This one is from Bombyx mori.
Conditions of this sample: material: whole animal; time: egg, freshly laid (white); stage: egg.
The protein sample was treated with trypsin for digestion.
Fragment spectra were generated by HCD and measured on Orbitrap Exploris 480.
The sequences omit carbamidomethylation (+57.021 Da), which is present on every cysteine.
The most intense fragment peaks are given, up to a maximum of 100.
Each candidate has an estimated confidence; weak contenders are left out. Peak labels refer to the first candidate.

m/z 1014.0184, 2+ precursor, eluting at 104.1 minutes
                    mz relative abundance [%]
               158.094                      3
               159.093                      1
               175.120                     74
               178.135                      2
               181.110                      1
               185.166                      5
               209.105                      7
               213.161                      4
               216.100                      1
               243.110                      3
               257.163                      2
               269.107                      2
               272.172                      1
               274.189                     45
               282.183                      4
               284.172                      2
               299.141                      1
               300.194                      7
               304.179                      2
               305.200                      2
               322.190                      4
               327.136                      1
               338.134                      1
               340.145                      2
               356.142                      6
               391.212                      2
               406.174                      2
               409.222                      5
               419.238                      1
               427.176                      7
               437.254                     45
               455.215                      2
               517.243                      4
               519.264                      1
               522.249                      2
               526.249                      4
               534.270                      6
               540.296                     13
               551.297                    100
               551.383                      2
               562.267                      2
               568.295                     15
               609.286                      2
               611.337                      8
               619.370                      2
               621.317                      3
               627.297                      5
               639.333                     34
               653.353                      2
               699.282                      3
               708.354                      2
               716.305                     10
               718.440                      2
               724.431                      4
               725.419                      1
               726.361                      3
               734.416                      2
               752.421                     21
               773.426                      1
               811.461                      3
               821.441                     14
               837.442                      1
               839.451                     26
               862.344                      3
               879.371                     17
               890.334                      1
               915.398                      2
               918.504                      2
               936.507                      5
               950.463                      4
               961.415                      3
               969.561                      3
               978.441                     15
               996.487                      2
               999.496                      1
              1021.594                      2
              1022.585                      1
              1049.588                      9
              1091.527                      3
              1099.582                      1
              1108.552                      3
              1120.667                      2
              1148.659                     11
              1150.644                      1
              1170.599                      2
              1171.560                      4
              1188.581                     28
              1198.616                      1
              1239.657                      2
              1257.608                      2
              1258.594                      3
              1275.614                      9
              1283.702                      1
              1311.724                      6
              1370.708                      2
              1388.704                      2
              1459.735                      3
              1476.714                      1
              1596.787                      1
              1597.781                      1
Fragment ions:
y1 175.120
y2 274.189
y3 437.254
y4 551.297
y8 1091.527
y9 1188.581
y10 1275.614
y11 1388.704
y12 1459.735
y13 1596.787
b2 213.161
b3 300.194
b5 568.295
b6 639.333
b7 752.421
b8 839.451
b9 936.507
y1-NH3 158.094
y2-NH3 257.163
y4-NH3 534.270
y9-NH3 1171.560
y10-H2O 1257.608
y10-NH3 1258.594
y11-H2O 1370.708
b3-H2O 282.183
b6-H2O 621.317
b7-H2O 734.416
b8-H2O 821.441
b9-H2O 918.504
a2 185.166
a5 540.296
a6 611.337
internal HA-CO 181.110
internal HA 209.105
internal MH 269.107
internal HAL 322.190
internal MHA 340.145
internal SMH 356.142
internal HALS 409.222
internal SMHA 427.176
y13 isotope 1597.781
Assignment: IVSMHALSPFVYMNYVR
Confidence: fair